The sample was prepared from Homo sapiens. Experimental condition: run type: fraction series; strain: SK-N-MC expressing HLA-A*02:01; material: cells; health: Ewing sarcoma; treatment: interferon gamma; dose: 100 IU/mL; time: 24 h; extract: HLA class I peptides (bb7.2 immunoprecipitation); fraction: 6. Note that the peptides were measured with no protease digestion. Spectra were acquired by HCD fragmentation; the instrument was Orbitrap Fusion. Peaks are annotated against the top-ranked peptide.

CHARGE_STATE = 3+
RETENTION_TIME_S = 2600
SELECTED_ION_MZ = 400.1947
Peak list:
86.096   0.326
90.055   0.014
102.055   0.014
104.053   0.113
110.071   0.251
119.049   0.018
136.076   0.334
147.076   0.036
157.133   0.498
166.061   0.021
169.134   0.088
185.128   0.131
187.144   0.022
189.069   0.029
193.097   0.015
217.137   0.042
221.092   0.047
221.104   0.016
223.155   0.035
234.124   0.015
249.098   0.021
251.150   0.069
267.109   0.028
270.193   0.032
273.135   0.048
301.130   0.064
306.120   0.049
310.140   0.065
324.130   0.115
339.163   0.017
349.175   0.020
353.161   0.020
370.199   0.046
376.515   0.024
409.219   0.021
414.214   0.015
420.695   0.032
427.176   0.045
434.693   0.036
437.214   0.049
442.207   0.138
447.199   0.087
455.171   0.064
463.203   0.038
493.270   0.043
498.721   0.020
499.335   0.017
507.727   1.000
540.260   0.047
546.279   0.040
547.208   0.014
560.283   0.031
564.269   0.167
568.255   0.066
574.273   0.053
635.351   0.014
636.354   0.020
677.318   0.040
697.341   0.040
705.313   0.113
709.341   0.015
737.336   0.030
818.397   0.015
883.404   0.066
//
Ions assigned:
90.055,y_1
147.076,y_2
310.140,y_3
447.199,y_4
560.283,y_5
697.341,y_6
349.175,y_6 2+
883.404,y_8
442.207,y_8 2+
507.727,y_9 2+
564.269,y_10 2+
376.515,y_10 3+
185.128,b_2
498.721,y_9-H2O 2+
157.133,a_2
189.069,MG internal
193.097,YG-CO internal
221.092,YG internal
223.155,HI-CO internal
249.098,EH-H2O internal
251.150,HI internal
267.109,EH internal
273.135,HY-CO internal
301.130,HY internal
306.120,GEH-H2O internal
324.130,GEH internal
414.214,IHY internal
437.214,GEHI internal
455.171,MGEH internal
86.096,L/I immonium
102.055,E immonium
104.053,M immonium
110.071,H immonium
136.076,Y immonium
Top candidate: ALMGEHIHYGA - 0.99
Elemental formula: C53H79N15O15S; Calculated mass: 1197.5601 Da; From protein: Cbp/p300-interacting transactivator 2 (CITED2, Q99967); Location: 50-60; Measured neutral mass: 1197.562 Da